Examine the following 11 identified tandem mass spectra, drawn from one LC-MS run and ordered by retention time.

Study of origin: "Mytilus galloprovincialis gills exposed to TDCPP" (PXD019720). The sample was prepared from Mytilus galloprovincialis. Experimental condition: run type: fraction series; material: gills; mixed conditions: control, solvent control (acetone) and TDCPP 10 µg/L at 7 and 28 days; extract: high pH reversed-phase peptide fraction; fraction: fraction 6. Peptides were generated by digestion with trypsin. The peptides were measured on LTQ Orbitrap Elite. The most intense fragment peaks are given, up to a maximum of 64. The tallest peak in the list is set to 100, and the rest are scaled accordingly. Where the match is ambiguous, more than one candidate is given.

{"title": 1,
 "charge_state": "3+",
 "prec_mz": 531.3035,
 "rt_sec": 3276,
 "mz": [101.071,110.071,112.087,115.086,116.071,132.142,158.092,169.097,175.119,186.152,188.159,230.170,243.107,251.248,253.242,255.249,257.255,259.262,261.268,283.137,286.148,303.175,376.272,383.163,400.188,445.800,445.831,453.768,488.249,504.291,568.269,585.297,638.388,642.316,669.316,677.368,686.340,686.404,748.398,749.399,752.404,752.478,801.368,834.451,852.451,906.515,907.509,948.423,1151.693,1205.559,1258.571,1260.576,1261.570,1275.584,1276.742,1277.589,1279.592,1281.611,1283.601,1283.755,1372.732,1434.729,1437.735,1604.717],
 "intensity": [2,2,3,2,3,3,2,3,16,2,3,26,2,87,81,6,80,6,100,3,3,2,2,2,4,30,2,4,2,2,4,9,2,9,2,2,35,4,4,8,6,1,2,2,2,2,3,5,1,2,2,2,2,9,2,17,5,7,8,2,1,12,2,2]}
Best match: (tmt)-GK(tmt)FDTPANQR (fairly confident)
Modifications: a TMT 6/10/11-plex tag on the N-terminus and a TMT 6/10/11-plex tag on K2
Organism: Mytilus galloprovincialis
Peak identities:
- y1-NH3, 158.092
- y1, 175.119
- y2-NH3, 286.148
- y2, 303.175
- y3-NH3, 400.188
- b4++, 453.768
- y4, 488.249
- b5++, 504.291
- y5-NH3, 568.269
- y5, 585.297
- y6-NH3, 669.316
- y6, 686.340
- y7, 801.368

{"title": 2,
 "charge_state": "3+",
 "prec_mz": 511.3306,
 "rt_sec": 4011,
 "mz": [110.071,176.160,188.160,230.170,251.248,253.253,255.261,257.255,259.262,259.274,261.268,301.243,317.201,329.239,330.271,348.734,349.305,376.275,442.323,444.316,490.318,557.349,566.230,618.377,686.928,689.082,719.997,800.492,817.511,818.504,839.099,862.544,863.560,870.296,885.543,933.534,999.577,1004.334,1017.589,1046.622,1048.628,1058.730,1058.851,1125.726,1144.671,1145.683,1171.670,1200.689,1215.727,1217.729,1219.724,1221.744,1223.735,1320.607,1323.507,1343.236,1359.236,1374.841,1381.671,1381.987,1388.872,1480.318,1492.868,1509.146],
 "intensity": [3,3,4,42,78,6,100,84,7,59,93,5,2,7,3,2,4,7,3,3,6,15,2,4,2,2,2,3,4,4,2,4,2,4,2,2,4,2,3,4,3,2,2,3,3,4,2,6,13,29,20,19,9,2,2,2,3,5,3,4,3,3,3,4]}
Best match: (tmt)-VLDK(tmt)QNK(tmt) (fairly confident)
Modifications: a TMT 6/10/11-plex tag on the N-terminus, a TMT 6/10/11-plex tag on K4 and a TMT 6/10/11-plex tag on K7
Peak identities:
- cleaved tag, 230.170
- a1, 301.243
- b1, 329.239
- y1, 376.275
- b2, 442.323
- y2, 490.318
- b3, 557.349
- y3, 618.377

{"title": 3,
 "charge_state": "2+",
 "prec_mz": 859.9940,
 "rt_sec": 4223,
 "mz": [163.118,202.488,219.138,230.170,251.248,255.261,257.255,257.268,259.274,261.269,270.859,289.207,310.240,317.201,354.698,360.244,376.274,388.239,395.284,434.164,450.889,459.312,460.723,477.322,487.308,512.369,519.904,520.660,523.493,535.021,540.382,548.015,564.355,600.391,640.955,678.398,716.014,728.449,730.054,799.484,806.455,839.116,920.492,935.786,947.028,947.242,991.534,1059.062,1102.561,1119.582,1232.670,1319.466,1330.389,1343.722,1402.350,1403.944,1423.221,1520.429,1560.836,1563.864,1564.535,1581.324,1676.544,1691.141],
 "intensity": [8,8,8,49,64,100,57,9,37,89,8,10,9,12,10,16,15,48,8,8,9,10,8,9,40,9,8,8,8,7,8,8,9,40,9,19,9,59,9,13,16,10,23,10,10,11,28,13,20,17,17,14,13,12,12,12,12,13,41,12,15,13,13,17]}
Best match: (tmt)-SAVLQANQNSTK(tmt) (confident)
Modifications: a TMT 6/10/11-plex tag on the N-terminus and a TMT 6/10/11-plex tag on K12
Organism: Mytilus galloprovincialis
Peak identities:
- cleaved tag, 230.170
- a1, 289.207
- b1, 317.201
- a2, 360.244
- y1, 376.274
- b2, 388.239
- a3, 459.312
- y2, 477.322
- b3, 487.308
- y3, 564.355
- b4, 600.391
- y4, 678.398
- b5, 728.449
- b6, 799.484
- y5, 806.455
- y6, 920.492
- y7, 991.534
- y8-NH3, 1102.561
- y8, 1119.582
- y9, 1232.670
- b11, 1343.722

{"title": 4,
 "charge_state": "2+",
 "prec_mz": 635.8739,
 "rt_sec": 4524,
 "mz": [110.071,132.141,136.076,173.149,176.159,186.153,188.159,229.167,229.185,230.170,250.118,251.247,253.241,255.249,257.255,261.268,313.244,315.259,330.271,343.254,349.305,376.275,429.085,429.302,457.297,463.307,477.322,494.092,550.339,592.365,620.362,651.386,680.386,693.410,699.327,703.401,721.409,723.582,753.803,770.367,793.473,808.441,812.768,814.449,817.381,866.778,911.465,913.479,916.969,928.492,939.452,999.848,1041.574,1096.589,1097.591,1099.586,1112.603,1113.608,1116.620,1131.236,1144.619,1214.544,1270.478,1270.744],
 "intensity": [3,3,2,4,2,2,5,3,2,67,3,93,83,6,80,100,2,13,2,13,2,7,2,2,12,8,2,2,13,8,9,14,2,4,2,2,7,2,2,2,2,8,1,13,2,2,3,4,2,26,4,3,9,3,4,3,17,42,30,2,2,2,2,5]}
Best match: (tmt)-INYTSSK(tmt) (confident)
Modifications: a TMT 6/10/11-plex tag on the N-terminus and a TMT 6/10/11-plex tag on K7
Organism: Mytilus galloprovincialis
Peak identities:
- immonium Y, 136.076
- cleaved tag, 230.170
- a1, 315.259
- b1, 343.254
- y1, 376.275
- a2, 429.302
- b2, 457.297
- y2, 463.307
- y3, 550.339
- a3, 592.365
- b3, 620.362
- y4, 651.386
- a4, 693.410
- b4-H2O, 703.401
- b4, 721.409
- b5, 808.441
- y5, 814.449
- y6-NH3, 911.465
- y6, 928.492
- prec, 1270.744

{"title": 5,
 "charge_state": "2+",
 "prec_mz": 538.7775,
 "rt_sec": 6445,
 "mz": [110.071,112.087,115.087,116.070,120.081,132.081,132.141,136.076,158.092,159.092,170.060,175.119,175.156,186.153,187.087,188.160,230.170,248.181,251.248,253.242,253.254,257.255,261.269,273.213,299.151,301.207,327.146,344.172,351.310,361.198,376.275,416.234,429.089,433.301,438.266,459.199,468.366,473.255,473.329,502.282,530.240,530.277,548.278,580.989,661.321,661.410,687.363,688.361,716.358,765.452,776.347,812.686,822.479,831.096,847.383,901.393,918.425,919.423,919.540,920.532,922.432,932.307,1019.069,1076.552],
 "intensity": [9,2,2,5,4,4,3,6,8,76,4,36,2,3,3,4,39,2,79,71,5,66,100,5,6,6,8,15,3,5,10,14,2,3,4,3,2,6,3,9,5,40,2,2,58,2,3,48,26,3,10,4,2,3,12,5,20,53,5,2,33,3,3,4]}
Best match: (tmt)-ADGGWWR (confident)
Modifications: a TMT 6/10/11-plex tag on the N-terminus
Organism: Mytilus galloprovincialis
Peak identities:
- immonium R-NH3, 112.087
- y1-NH3, 158.092
- immonium W, 159.092
- y1, 175.119
- cleaved tag, 230.170
- a1, 273.213
- b1, 301.207
- y2-NH3, 344.172
- y2, 361.198
- b2, 416.234
- b3, 473.255
- a4, 502.282
- b4, 530.277
- y5, 661.321
- a5, 688.361
- b5, 716.358
- y6, 776.347
- prec, 1076.552

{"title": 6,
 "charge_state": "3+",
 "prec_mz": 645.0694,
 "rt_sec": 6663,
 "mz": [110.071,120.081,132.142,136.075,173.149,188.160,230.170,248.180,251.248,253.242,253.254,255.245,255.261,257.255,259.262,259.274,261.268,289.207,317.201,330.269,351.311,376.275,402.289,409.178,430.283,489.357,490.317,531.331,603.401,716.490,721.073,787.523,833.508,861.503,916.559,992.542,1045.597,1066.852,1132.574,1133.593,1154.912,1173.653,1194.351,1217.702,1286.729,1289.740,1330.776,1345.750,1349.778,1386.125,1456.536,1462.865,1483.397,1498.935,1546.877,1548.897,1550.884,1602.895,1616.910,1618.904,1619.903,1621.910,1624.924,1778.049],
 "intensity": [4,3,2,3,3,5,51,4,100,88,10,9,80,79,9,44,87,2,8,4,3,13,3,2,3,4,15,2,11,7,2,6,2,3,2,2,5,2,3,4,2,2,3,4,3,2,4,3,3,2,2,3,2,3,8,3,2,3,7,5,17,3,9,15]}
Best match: (tmt)-SITK(tmt)EEALLNK(tmt) (fairly confident)
Modifications: a TMT 6/10/11-plex tag on the N-terminus, a TMT 6/10/11-plex tag on K4 and a TMT 6/10/11-plex tag on K11
Organism: Mytilus galloprovincialis
Peak identities:
- cleaved tag, 230.170
- a1, 289.207
- b1, 317.201
- y1, 376.275
- a2, 402.289
- b2, 430.283
- y2, 490.317
- b3, 531.331
- y3, 603.401
- y4, 716.490
- y5, 787.523
- y6, 916.559
- y7, 1045.597
- b7, 1217.702
- b8, 1330.776

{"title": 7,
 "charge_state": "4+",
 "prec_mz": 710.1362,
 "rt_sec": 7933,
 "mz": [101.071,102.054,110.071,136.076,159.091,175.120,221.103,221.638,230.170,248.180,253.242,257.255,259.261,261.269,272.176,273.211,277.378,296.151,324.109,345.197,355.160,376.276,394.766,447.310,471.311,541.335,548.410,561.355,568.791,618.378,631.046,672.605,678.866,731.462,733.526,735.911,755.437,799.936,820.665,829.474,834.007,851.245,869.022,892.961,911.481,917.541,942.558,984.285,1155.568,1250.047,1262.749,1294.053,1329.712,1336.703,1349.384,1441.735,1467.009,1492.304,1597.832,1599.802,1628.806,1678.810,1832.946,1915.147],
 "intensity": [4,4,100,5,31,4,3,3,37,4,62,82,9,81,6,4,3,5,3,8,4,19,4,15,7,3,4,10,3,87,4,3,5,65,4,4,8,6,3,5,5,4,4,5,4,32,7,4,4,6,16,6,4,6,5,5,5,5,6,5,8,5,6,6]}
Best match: (tmt)-DYK(tmt)EGFGTLQGEHWLGNAK(tmt) (confident)
Modifications: a TMT 6/10/11-plex tag on the N-terminus, a TMT 6/10/11-plex tag on K3 and a TMT 6/10/11-plex tag on K19
Peak identities:
- immonium Q, 101.071
- immonium E, 102.054
- immonium H, 110.071
- immonium Y, 136.076
- immonium W, 159.091
- cleaved tag, 230.170
- b1, 345.197
- y1, 376.276
- y2, 447.310
- y3, 561.355
- y4, 618.378
- b8++, 678.866
- y5, 731.462
- y6, 917.541

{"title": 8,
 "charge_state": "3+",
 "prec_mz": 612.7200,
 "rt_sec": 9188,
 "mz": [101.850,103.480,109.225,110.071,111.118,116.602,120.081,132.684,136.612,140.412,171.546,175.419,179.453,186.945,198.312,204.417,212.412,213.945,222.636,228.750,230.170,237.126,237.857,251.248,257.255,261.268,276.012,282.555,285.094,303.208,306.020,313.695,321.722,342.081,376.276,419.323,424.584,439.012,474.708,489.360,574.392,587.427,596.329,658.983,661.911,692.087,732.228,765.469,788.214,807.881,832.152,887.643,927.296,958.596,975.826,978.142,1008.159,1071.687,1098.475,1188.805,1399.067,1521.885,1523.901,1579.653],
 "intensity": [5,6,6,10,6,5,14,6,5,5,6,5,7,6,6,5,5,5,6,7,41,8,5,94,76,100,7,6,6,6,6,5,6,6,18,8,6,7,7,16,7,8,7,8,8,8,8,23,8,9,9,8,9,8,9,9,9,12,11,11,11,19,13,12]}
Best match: (tmt)-K(tmt)IEELFEIK(tmt) (fairly confident)
Modifications: a TMT 6/10/11-plex tag on the N-terminus, a TMT 6/10/11-plex tag on K1 and a TMT 6/10/11-plex tag on K9
Organism: Mytilus galloprovincialis
Peak identities:
- immonium F, 120.081
- cleaved tag, 230.170
- y1, 376.276
- y2, 489.360
- b1, 587.427
- y4, 765.469
- b4, 958.596
- b5, 1071.687

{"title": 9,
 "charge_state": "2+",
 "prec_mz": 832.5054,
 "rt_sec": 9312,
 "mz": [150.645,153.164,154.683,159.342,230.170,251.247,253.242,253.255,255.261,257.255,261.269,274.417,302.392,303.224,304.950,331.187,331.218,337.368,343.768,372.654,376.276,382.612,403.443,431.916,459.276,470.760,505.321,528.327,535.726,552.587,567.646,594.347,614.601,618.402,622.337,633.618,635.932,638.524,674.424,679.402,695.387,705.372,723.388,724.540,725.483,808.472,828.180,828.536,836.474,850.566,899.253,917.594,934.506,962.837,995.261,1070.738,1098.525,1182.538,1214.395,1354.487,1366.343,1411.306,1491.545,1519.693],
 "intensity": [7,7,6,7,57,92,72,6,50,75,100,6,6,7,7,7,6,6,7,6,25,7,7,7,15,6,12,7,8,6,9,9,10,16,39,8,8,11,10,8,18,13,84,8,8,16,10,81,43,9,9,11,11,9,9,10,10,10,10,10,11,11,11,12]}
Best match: (tmt)-TGAYTIPILEK(tmt) (confident)
Modifications: a TMT 6/10/11-plex tag on the N-terminus and a TMT 6/10/11-plex tag on K11
Organism: Mytilus galloprovincialis
Peak identities:
- cleaved tag, 230.170
- a1, 303.224
- b1, 331.218
- y1, 376.276
- b3, 459.276
- y2, 505.321
- a4, 594.347
- y3, 618.402
- b4, 622.337
- a5, 695.387
- b5-H2O, 705.372
- b5, 723.388
- a6, 808.472
- y5, 828.536
- b6, 836.474

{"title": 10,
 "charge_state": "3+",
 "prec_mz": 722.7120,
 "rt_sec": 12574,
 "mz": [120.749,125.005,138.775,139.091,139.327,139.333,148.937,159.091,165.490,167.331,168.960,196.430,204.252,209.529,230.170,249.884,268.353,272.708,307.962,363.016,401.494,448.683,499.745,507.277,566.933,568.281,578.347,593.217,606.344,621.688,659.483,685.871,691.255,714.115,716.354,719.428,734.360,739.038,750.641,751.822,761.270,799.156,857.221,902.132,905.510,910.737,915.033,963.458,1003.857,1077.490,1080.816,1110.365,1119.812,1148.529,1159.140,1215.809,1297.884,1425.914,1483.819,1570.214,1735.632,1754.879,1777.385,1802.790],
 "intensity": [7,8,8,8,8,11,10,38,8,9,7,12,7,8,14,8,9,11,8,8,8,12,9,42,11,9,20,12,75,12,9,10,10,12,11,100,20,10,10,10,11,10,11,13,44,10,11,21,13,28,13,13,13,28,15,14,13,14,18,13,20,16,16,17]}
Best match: (tmt)-YNVLWIADEVQTGLC(cam)R (fairly confident)
Modifications: a TMT 6/10/11-plex tag on the N-terminus and carbamidomethylation on C15
Peak identities:
- immonium W, 159.091
- cleaved tag, 230.170
- b2, 507.277
- a3, 578.347
- b3, 606.344
- y6-H2O, 716.354
- b4, 719.428
- y6, 734.360
- b5, 905.510
- y9, 1077.490
- y10, 1148.529

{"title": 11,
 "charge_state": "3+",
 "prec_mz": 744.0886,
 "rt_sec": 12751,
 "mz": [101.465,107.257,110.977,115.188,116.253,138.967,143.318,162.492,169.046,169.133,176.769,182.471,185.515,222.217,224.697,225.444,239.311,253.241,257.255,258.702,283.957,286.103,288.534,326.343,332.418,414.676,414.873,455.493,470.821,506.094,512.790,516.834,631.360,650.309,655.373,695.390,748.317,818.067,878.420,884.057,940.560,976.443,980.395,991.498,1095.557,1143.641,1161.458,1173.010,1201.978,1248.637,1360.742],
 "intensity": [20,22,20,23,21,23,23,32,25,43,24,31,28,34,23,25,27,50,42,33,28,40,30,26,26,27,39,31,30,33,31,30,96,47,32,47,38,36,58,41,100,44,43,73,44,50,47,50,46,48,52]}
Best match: (tmt)-VQSSLPVISVILDTSTADR (fairly confident)
Modifications: a TMT 6/10/11-plex tag on the N-terminus
Organism: Mytilus galloprovincialis
Peak identities:
- b4, 631.360
- y6, 650.309
- y13++, 695.390
- y7-NH3, 748.317
- y8, 878.420
- b7, 940.560
- y9, 991.498